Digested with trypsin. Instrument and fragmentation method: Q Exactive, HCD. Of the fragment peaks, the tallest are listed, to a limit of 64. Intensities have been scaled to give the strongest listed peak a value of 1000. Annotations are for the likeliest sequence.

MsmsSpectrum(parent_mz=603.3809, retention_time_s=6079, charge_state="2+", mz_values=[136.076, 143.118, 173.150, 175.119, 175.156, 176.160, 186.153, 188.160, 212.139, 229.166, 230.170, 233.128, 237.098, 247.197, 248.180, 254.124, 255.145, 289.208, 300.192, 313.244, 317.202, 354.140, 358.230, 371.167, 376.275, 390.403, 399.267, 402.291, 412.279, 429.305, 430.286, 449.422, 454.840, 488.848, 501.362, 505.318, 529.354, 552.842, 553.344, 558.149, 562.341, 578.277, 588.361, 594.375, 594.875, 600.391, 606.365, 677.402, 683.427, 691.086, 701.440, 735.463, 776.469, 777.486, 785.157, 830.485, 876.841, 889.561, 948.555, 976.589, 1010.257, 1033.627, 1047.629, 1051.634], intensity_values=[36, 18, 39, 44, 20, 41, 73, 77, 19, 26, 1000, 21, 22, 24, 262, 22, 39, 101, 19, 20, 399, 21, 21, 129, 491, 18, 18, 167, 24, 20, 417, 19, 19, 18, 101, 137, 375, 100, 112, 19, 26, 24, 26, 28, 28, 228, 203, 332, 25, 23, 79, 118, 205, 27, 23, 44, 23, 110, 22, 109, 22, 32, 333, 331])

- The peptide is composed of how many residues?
  7 residues long.

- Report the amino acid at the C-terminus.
  Lysine (K).

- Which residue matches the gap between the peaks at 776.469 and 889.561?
  gap=113.092; residue=leucine or isoleucine (L/I); residue mass=113.084

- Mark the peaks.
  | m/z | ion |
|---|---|
| 376.275 | y1 +K(tmt) |
| 505.318 | y2 +E |
| 606.365 | y3 +T |
| 677.402 | y4 +A |
| 776.469 | y5 +V |
| 889.561 | y6 +L |
| 317.202 | b1 +(tmt)-S |
| 430.286 | b2 +L |
| 529.354 | b3 +V |
| 600.391 | b4 +A |
| 701.440 | b5 +T |
| 830.485 | b6 +E |
| 588.361 | y3-H2O |
| 412.279 | b2-H2O |
| 683.427 | b5-H2O |
| 289.208 | a1 |
| 402.291 | a2 |
| 501.362 | a3 |
| 594.375 | precursor-H2O^2+ |
| 230.170 | tag ion |
| 594.875 | precursor-H2O^2+ 13C |

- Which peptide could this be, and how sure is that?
  (tmt)-SLVATEK(tmt)
Confidence: confident, 99%
Alternative assignments: n/a

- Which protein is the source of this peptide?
  ATP-dependent RNA helicase DDX1 (DDX1, Q92499), residues 617 to 623.

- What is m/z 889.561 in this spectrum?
  mz=889.561; ion=y6; description=the last 6 residues (LVATEK), charge 1+

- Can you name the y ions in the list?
  y1, y2, y3, y4, y5 and y6.

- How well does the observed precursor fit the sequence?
  +3.3 ppm, based on a calculated m/z of 603.3789.